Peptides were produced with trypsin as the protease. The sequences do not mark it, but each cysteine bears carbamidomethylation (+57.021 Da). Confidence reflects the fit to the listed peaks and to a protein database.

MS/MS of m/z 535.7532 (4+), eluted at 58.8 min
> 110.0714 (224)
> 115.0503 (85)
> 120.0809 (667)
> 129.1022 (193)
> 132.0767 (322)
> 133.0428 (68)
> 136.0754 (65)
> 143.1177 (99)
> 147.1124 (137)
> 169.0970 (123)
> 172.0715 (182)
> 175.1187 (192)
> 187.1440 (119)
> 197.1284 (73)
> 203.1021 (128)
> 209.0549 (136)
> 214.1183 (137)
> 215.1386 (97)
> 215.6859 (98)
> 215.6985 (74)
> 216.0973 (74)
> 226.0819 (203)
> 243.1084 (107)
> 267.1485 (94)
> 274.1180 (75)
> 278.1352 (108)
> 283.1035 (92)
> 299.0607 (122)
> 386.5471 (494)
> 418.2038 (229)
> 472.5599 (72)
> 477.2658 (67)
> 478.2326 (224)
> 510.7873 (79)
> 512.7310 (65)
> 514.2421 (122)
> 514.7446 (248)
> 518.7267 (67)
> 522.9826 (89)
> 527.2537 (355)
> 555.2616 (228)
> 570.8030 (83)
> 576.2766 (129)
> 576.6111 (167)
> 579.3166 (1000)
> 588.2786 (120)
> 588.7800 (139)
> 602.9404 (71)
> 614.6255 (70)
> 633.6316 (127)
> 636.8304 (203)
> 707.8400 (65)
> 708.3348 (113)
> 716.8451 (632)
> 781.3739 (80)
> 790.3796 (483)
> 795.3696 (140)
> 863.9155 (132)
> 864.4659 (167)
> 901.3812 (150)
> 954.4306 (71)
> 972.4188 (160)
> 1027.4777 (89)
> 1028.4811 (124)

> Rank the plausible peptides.
NQGNFFCDHRPVIHNER, probability 99%

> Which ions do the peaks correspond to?
- immonium H, 110.0714
- immonium F, 120.0809
- immonium C(cam), 133.0428
- GN internal, 172.0715
- y1+, 175.1187
- PV internal, 197.1284
- b2-NH3+, 226.0819
- b2+, 243.1084
- y4++, 278.1352
- b3-NH3+, 283.1035
- y9+++, 386.5471
- y3+, 418.2038
- y11+++, 478.2326
- y8++, 510.7873
- y12+++, 527.2537
- y4+, 555.2616
- y9-NH3++, 570.8030
- y13+++, 576.2766
- y13+++ 13C, 576.6111
- y9++, 579.3166
- y10++, 636.8304
- y11-H2O++, 707.8400
- y11-NH3++, 708.3348
- y11++, 716.8451
- y12-H2O++, 781.3739
- y12++, 790.3796
- y13++, 863.9155
- y7+, 864.4659

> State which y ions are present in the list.
y1, y3, y4, y7, y8, y9, y10, y11, y12 and y13.

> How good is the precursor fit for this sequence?
The mass error is +0.9 ppm, as the calculated m/z is 535.7527.